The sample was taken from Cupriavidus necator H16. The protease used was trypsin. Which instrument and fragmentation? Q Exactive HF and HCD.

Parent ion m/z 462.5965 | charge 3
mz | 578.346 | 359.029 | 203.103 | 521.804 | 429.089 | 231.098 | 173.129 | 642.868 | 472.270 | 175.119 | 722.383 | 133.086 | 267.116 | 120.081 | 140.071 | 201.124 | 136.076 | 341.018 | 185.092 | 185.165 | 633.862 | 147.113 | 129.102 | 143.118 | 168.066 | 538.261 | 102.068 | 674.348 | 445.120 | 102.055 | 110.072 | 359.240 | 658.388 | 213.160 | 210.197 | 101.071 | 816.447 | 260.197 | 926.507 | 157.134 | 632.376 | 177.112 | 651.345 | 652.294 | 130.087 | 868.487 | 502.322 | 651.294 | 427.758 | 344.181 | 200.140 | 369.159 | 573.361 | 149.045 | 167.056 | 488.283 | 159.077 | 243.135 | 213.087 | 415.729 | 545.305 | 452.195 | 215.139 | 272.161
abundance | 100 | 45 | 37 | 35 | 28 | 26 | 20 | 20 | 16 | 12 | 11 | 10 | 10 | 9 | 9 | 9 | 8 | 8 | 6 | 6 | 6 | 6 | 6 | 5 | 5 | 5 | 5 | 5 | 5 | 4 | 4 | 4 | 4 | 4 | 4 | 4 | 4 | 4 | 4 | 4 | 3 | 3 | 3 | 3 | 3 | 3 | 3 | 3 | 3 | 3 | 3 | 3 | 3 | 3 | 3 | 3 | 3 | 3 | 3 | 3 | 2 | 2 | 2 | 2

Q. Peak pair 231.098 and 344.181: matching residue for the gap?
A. Gap: 113.083 | Match: leucine or isoleucine (L/I) | Residue mass: 113.084

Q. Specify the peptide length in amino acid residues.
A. The peptide is 12 residues long.

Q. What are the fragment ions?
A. 102.06 -> imm E, 175.12 -> y_1, 185.17 -> int LV-CO, 203.10 -> a_2, 213.09 -> b_2-H2O, 213.16 -> int LV, 215.14 -> int EL-CO, 231.10 -> b_2, 243.14 -> int EL, 344.18 -> b_3, 359.24 -> y_3, 415.73 -> y_7++, 472.27 -> y_8++, 488.28 -> y_4, 521.80 -> y_9++, 578.35 -> y_10++, 633.86 -> y_11-H2O++, 642.87 -> y_11++, 674.35 -> y_6, 926.51 -> y_8-NH3

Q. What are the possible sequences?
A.
1. TELVLRGEEAIR | 99%

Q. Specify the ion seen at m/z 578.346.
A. m/z 578.346 represents y_10++, namely the last 10 residues (LVLRGEEAIR), charge 2+.

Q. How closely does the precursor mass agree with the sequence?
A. Theory gives m/z 462.5964; the error is then +0.2 ppm.